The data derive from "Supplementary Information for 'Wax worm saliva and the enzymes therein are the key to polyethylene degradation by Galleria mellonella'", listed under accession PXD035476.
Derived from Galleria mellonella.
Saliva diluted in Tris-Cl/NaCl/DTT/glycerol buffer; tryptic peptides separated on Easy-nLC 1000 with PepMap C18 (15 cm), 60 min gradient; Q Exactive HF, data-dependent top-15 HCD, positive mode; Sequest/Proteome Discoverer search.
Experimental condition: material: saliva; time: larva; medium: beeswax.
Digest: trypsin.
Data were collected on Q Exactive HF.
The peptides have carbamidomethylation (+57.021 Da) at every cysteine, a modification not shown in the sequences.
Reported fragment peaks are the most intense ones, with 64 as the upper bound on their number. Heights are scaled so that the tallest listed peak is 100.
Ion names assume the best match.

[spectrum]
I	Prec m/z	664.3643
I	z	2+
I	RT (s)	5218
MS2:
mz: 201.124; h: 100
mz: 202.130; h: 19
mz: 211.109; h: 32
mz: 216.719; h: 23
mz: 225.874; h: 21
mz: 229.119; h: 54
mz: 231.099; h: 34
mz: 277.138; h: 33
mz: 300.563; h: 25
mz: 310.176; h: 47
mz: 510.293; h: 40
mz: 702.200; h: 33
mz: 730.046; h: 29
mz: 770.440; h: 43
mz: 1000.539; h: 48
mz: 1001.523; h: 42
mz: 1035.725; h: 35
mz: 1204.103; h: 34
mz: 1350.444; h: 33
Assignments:
| m/z | ion |
|---|---|
| 310.176 | y_2 +YK |
| 510.293 | y_4 +SL |
| 770.440 | y_6 +FL |
| 1000.539 | y_8 +TE |
| 229.119 | b_2 +EV |
| 211.109 | b_2-H2O |
| 201.124 | a_2 |
| 231.099 | internal TE |
| 202.130 | a_2 isotope |
Proposed sequence: EVVTEFLSLYK
Conf.: near certain, 99%
Modified residues: none
Molecular formula: C63H98N12O19
Error: +5.2 ppm
Bonds covered: 5 of 10
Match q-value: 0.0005
Order taken from the database: E1-V2, T4-E5, F6-L7, S8-L9, Y10-K11